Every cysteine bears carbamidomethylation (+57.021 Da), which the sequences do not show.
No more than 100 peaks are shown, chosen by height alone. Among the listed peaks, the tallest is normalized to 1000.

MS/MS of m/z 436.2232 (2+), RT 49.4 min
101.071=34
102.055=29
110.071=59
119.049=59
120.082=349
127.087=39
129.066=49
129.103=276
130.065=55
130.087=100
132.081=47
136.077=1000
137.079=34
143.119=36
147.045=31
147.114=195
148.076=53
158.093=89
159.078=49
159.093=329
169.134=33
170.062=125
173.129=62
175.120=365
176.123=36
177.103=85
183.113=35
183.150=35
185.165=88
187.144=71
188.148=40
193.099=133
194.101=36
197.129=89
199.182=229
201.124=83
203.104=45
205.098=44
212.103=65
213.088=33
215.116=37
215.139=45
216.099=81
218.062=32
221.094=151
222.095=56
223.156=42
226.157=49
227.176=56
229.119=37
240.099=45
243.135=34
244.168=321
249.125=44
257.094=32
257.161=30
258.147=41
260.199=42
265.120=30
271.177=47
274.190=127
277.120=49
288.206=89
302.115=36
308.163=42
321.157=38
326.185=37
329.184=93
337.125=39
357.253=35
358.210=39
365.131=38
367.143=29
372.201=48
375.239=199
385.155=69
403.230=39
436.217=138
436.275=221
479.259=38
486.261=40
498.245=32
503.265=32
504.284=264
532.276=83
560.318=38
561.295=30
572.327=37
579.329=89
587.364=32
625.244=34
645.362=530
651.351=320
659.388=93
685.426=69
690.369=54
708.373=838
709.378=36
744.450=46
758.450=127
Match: YGFQ(deam)SLR (confidence 0.99)
PTMs: deamidation on Q4
Elemental formula: C40H58N10O12
Monoisotopic mass: 870.4236 Da
Precursor mass error: +9.5 ppm
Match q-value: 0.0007
Measured neutral mass: 870.432 Da
Residues whose order the peaks leave open: none
Matched peaks: 120.082 -> imm(F); 136.077 -> imm(Y); 137.079 -> imm(Y) M+1; 158.093 -> y(1)-17; 173.129 -> int(SL-28); 175.120 -> y(1); 176.123 -> y(1) M+1; 177.103 -> int(GF-28); 183.113 -> int(SL-18); 193.099 -> a(2); 194.101 -> a(2) M+1; 201.124 -> int(SL); 205.098 -> int(GF); 221.094 -> b(2); 222.095 -> b(2) M+1; 249.125 -> int(FQ(deam)-28); 271.177 -> y(2)-17; 277.120 -> int(FQ(deam)); 288.206 -> y(2); 358.210 -> y(3)-17; 375.239 -> y(3); 504.284 -> y(4); 651.351 -> y(5); 690.369 -> y(6)-18; 708.373 -> y(6); 709.378 -> y(6) M+1

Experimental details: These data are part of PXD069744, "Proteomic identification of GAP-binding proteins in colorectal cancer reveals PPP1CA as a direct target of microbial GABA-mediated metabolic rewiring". The analysed material came from Homo sapiens. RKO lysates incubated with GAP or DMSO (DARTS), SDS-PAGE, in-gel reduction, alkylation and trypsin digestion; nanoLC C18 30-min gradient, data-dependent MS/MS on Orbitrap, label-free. Recorded for this sample: strain: RKO; material: cell lysate; health: colorectal cancer; treatment: glyceraldehyde 3-phosphate. Proteins were subjected to digestion with trypsin. MS2 spectra: HCD, acquired on Orbitrap Fusion Lumos.